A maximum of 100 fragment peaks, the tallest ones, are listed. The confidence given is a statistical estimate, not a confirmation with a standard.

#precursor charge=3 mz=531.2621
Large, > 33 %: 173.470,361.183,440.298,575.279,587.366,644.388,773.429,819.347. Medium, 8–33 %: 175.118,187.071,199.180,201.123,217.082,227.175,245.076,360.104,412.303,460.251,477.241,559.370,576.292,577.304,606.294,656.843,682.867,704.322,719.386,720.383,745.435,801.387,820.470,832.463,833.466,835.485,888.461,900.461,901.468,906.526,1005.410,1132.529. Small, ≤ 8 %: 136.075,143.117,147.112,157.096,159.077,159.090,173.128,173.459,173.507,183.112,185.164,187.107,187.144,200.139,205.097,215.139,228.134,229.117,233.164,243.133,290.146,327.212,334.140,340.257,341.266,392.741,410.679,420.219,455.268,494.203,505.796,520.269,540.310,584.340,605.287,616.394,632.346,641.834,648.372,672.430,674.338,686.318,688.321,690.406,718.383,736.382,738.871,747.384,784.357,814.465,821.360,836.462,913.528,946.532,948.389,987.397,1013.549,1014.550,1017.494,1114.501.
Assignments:
| m/z | ion |
|---|---|
| 175.118 | y1 +R |
| 290.146 | y2 +D |
| 361.183 | y3 +A |
| 460.251 | y4 +V |
| 575.279 | y5 +D |
| 704.322 | y6 +E |
| 819.347 | y7 +N(+0.98) |
| 948.389 | y8 +E |
| 1005.410 | y9 +G |
| 327.212 | b3 +RIG |
| 440.298 | b4 +I |
| 587.366 | b5 +F |
| 644.388 | b6 +G |
| 773.429 | b7 +E |
| 888.461 | b8 +N(+0.98) |
| 1017.494 | b9 +E |
| 1132.529 | b10 +D |
| 987.397 | y9-18 |
| 494.203 | y9-18^2+ |
| 412.303 | a4 |
| 559.370 | a5 |
| 616.394 | a6 |
| 745.435 | a7 |
| 159.077 | int(GE-28) |
| 187.071 | int(GE) |
| 205.097 | int(FG) |
| 217.082 | int(EN(+0.98)-28) |
| 245.076 | int(EN(+0.98)) |
| 334.140 | int(FGE) |
| 360.104 | int(N(+0.98)ED) |
Peptide: RIGIFGEN(+0.98)EDVADR
Posterior probability: 99%
Alternatives: nothing close
Formula: C67H106N20O25 | Calculated mass: 1590.7638 Da | Matched intensity: 53% | Cleavages seen: 11 of 13 | Order not fixed by the main ion series: R1-G3

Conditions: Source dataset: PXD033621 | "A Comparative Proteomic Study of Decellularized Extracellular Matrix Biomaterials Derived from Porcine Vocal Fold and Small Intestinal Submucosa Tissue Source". This sample is of Sus scrofa origin. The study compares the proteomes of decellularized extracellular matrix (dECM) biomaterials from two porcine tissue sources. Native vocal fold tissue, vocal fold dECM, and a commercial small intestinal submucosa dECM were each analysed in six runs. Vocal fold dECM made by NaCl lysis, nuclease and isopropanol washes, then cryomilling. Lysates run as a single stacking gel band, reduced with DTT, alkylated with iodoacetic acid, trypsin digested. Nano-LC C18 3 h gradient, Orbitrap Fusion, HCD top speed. Sample details: material: vocal fold; treatment: native (not decellularized). enzyme=trypsin. Recorded on Orbitrap Fusion.